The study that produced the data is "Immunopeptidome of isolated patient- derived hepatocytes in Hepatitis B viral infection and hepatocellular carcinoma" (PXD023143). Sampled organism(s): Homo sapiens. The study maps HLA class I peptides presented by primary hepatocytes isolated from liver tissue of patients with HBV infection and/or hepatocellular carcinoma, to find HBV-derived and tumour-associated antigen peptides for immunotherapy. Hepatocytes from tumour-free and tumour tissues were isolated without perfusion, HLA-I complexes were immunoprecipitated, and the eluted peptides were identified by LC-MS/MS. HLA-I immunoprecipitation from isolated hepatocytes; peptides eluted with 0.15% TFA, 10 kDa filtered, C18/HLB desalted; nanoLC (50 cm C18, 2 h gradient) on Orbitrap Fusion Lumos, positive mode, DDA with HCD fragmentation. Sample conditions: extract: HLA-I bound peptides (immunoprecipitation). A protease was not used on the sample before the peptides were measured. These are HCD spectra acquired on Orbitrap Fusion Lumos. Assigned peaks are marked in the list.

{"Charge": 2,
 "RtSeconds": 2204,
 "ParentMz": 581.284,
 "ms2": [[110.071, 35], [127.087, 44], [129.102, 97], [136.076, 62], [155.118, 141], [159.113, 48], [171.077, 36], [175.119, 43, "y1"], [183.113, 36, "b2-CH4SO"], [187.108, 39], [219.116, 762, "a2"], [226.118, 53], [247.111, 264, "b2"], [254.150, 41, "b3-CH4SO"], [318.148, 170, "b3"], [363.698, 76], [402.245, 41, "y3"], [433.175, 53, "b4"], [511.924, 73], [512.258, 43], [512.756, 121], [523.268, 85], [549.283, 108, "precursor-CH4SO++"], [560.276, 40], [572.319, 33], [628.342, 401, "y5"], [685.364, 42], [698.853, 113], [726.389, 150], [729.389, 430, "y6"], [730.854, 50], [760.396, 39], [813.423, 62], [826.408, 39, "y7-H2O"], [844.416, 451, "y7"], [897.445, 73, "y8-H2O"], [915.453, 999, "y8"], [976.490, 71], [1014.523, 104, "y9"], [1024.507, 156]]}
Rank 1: M[Oxidation]VADTPENLR
Estimated confidence: very high, 99%
PTMs: oxidation on M1
Elemental formula: C47H80N14O18S
Theoretical neutral mass: 1160.5496 Da
Source protein: LIM and SH3 domain protein 1 (LASP1, Q14847)
Location: 64-73
Organism: Homo sapiens
Order not fixed by the main ion series: P6-E7, N8-L9